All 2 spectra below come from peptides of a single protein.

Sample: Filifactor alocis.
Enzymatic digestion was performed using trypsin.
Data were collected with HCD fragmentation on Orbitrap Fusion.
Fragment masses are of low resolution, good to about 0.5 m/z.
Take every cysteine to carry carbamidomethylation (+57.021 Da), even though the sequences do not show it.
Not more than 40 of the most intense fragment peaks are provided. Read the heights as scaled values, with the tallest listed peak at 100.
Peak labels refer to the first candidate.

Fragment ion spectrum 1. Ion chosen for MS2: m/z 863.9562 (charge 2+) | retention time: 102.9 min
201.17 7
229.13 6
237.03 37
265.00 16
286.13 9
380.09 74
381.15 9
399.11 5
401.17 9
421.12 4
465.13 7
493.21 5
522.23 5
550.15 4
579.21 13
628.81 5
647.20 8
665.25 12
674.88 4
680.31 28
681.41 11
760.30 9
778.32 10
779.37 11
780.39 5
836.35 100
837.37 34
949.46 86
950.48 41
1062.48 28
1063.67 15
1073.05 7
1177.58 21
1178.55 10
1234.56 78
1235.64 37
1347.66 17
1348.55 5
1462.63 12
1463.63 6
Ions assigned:
ion	m/z
a2	237.03
b2	265.00
b3	380.09
b3+i	381.15
y3	421.12
a4	465.13
b4	493.21
y4	522.23
b5	550.15
y5	579.21
b6-H2O	647.20
b6	665.25
y13²⁺	674.88
y6	680.31
y6+i	681.41
b7-H2O	760.30
b7	778.32
y7	779.37
y7+i	780.39
y8	836.35
y8+i	837.37
y9	949.46
y9+i	950.48
y10	1062.48
y10+i	1063.67
y11	1177.58
y11+i	1178.55
y12	1234.56
y12+i	1235.64
y13	1347.66
y13+i	1348.55
y14	1462.63
y14+i	1463.63
Ranked matches:
1) TYDIGDIIGVTGTVFR, 0.99

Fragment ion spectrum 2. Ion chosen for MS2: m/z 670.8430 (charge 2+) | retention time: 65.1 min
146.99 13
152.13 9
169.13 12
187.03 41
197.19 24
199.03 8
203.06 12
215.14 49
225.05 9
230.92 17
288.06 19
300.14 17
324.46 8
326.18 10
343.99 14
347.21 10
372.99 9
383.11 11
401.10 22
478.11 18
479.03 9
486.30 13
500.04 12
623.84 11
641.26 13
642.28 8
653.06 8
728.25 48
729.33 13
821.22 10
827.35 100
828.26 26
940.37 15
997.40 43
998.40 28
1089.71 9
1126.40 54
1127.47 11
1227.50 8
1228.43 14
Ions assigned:
ion	m/z
y1	146.99
a2	187.03
b2	215.14
b3-H2O	326.18
b3	343.99
y3	347.21
b4-H2O	383.11
b4	401.10
y4	478.11
y5	641.26
y6	728.25
y6+i	729.33
y7	827.35
y7+i	828.26
y8	940.37
y9	997.40
y9+i	998.40
y10	1126.40
y10+i	1127.47
y11	1227.50
Ranked matches:
1) LTEGIVSYMAEK, 0.99

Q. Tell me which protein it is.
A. Lysine--tRNA ligase (lysS, D6GRE2).

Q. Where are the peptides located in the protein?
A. TYDIGDIIGVTGTVFR (109-124), LTEGIVSYMAEK (287-298).

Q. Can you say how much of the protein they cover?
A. Residue count: 28 covered of 508 total (6%).